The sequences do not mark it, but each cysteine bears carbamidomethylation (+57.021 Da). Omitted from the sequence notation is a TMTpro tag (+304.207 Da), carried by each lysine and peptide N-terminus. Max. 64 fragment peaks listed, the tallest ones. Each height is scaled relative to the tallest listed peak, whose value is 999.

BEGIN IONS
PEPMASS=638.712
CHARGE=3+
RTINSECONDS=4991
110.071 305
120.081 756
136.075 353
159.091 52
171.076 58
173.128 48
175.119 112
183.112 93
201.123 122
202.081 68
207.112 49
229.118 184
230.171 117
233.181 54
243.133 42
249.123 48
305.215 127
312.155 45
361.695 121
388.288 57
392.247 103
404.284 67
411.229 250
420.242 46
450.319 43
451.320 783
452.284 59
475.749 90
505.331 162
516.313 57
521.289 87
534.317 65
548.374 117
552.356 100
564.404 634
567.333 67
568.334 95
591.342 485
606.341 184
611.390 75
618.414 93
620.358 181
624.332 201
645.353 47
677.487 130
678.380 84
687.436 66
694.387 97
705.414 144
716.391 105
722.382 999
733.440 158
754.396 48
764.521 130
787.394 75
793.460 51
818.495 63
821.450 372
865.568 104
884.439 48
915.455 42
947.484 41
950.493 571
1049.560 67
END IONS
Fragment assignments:
- 722.38: b5
- 451.32: y1
- 564.40: y2
- 950.49: b7
- 591.34: b4
- 821.45: b6
- 229.12: int(VE)
- 764.52: y4
- 677.49: y3
- 305.22: whole tag
- 201.12: int(VT)
- 865.57: y5
- 694.39: a5
- 183.11: int(VT-H2O)
- 1049.56: b8
- 534.32: b3
- 516.31: b3-H2O
- 793.46: a6
- 173.13: int(VT-CO)
Possible identities:
1) TGAGMVEVTSLLK (prob. 0.99)
Mods: only the fixed ones
Formula: C72[13C]14H150N16[15N]4O25S
Calculated mass: 1913.1153 Da
Bond coverage: 10 of 12
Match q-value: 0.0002
Protein match: Zinc finger protein 644 (ZNF644, Q9H582)
Location: 1296-1308
Order not shown by the fragments: T1-A3

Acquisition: The sample was taken from Homo sapiens. Sample details: material: cells. Digestion: trypsin. Fragmented using HCD.